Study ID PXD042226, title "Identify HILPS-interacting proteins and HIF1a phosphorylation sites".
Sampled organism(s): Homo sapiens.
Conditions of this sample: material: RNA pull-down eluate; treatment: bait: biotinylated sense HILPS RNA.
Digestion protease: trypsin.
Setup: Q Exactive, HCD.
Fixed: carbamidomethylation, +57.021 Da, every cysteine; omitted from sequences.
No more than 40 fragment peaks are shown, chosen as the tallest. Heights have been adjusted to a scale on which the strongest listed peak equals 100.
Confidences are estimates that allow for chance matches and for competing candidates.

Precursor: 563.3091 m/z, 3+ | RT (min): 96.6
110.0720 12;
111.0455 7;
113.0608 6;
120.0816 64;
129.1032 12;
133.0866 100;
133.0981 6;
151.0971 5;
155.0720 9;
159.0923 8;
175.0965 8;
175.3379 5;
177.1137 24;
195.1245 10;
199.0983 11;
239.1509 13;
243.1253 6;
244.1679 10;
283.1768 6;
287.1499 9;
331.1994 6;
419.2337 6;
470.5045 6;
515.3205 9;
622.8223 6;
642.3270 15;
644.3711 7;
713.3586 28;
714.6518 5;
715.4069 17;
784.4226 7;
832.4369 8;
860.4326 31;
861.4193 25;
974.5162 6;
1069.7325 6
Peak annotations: y2 = 244.1679, y3 = 331.1994, y5 = 515.3205, y6 = 644.3711, y7 = 715.4069, b5 = 642.3270, b6 = 713.3586, b7 = 860.4326, b11^2 = 622.8223, y1-H2O = 129.1032, b3-NH3^2 = 199.0983, a7 = 832.4369, F immonium = 120.0816
Peptide matches: {"RQELDAFLAQ[+0.9840]ALSPK": "98%"}
Modifications: deamidation on Q10
Chemical formula: C75H122N20O24
Bonds covered: 9 of 14
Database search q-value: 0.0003
Protein: Constitutive coactivator of PPAR-gamma-like protein 1 (FAM120A, Q9NZB2)
Protein positions: 733-747
Protein's organism: Homo sapiens
Residues whose order the peaks leave open: R1-D5, P14-K15